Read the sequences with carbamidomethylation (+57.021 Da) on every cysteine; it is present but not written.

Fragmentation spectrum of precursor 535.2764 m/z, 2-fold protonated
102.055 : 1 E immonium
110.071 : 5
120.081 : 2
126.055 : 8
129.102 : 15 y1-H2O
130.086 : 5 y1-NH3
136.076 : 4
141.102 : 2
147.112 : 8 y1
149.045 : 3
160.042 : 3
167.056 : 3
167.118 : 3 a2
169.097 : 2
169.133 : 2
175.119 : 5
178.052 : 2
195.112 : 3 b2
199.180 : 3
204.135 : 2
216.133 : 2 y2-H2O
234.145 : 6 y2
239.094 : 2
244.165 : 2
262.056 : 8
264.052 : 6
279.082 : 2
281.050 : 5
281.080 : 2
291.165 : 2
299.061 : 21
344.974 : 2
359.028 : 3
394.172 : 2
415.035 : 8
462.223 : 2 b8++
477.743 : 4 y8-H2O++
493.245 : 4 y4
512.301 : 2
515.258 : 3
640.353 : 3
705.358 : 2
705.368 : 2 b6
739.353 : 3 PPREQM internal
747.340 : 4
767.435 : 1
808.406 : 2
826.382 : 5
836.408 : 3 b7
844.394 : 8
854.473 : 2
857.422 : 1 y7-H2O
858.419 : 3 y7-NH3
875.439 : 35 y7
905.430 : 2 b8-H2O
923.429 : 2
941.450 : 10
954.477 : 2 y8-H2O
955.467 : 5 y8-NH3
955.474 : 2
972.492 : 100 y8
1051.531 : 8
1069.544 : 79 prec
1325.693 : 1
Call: PPPREQMSK
ID confidence: 99%
Modified residues: none | Chemical formula: C45H76N14O14S | Theoretical neutral mass: 1068.5386 Da | Share of listed intensity explained: 64%

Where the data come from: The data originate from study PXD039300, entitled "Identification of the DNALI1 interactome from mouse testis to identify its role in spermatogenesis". Species sampled: Mus musculus. Conditions of this sample: material: testis; genotype: wild type; treatment: anti-DNALI1 immunoprecipitation; extract: anti-DNALI1 immunoprecipitate; method: Orbitrap Fusion HCD DDA. enzyme=trypsin. Fragment peaks have been charge-reduced to 1+ wherever their charge could be determined.